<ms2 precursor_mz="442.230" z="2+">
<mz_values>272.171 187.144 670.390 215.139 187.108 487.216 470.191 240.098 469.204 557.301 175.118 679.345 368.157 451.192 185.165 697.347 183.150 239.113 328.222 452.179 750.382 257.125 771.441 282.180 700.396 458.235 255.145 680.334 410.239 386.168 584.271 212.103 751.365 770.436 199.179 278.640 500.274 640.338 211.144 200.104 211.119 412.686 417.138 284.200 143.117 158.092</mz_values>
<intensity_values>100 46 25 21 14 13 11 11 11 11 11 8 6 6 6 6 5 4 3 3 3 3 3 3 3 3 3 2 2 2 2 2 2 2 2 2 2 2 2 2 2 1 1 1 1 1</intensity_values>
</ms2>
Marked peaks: 187.108 (y2 +AP) | 257.125 (b2 +QQ) | 386.168 (b3 +E) | 487.216 (b4 +T) | 584.271 (b5 +P) | 697.347 (b6 +L) | 282.180 (y3-H2O) | 239.113 (b2-H2O) | 240.098 (b2-NH3) | 368.157 (b3-H2O) | 469.204 (b4-H2O) | 470.191 (b4-NH3) | 679.345 (b6-H2O) | 680.334 (b6-NH3) | 750.382 (b7-H2O) | 751.365 (b7-NH3)
Shortlist:
  QQETPLAP (almost certain)
PTMs: none
Bonds covered: 5 of 7
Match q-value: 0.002
Protein: Serine/threonine-protein kinase/endoribonuclease IRE2 (ERN2, Q76MJ5)
Measured neutral mass: 882.445 Da
Residues whose order the peaks leave open: A7-P8

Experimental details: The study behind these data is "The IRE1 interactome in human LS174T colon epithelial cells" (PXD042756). Sample source (organism): Homo sapiens. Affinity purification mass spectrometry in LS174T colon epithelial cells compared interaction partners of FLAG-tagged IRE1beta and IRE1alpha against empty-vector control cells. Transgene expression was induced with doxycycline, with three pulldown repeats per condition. Sample conditions: strain: LS174T; material: colon epithelial cell line. Enzyme: trypsin. The data come from Q Exactive. Fragment m/z values are singly charged equivalents where a charge could be assigned, and as recorded otherwise.